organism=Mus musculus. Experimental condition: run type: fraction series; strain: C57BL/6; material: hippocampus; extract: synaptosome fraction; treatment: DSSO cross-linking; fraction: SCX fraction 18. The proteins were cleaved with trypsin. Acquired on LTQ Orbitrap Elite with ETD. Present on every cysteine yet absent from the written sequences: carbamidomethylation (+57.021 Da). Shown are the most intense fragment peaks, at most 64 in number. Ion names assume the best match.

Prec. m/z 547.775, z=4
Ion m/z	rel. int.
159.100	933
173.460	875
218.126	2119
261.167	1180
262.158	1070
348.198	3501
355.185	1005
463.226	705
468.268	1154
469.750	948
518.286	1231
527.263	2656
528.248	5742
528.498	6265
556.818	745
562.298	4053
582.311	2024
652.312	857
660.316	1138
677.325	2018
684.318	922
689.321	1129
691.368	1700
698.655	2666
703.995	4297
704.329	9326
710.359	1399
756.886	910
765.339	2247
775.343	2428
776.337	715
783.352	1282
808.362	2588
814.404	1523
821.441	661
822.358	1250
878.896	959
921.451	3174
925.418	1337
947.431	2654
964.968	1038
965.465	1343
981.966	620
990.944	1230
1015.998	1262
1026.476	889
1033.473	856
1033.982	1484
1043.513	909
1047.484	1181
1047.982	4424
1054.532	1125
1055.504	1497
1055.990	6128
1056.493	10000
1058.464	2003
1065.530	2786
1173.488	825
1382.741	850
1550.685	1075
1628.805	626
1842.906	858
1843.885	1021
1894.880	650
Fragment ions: 562.298 [c5]; 348.198 [c3]; 921.451 [z18(2+)]; 808.362 [c7]; 677.325 [c6]; 691.368 [z14(2+)]; 814.404 [z16(2+)]; 965.465 [z19(2+) M+1]; 1015.998 [c20(2+)]; 261.167 [c2]; 964.968 [z19(2+)]; 159.100 [z1]; 756.886 [z15(2+)]; 1842.906 [z18+1]; 1382.741 [z14+1]; 556.818 [z11(2+)]; 463.226 [c4]; 1628.805 [z16+1]
Best hit: SRSDVDMDPGSATAVLGPTRR 90%
Formula: C88H150N30O33S
Calculated monoisotopic mass: 2187.0702 Da
Backbone bonds with an ion: 8 of 20
Residues the ladder does not order: S1-R2, D8-G10, S11-R20